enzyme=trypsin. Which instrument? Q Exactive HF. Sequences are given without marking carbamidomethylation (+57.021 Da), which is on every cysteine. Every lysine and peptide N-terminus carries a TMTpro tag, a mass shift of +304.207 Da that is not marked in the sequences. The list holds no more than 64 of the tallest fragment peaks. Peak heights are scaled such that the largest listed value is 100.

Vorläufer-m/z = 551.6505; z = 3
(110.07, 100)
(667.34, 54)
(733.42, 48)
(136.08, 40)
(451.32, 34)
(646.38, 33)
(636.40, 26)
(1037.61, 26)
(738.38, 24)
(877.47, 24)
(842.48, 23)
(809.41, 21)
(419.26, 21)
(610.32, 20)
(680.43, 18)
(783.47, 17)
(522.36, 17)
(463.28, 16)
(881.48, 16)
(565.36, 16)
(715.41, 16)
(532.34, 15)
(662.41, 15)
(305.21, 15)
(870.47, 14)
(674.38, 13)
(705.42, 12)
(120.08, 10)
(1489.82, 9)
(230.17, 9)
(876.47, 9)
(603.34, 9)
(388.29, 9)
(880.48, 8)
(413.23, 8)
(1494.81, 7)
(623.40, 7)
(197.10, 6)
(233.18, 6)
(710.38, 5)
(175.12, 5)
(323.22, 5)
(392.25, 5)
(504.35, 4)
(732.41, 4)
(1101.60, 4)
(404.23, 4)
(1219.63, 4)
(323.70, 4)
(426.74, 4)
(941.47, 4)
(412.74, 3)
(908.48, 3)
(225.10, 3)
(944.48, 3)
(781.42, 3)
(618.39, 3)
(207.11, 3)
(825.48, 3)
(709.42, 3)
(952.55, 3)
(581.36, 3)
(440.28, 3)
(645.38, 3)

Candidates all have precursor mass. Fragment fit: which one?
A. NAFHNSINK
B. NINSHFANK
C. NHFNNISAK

NINSHFANK, labeled B. Ion matches (b and y): 3 for A, 9 for B and 3 for C.

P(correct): 99%
Interpreted peaks: H immonium = 110.07, F immonium = 120.08, int. SH-CO = 197.10, int. SH = 225.10, whole tag = 305.21, b1+ = 419.26, b5-H2O++ = 426.74, y1+ = 451.32, a2+ = 504.35, b2+ = 532.34, y2+ = 565.36, a3+ = 618.39, y3+ = 636.40, b3+ = 646.38, a4+ = 705.42, b4-H2O+ = 715.41, b4+ = 733.42, y4+ = 783.47, a5+ = 842.48, b5+ = 870.47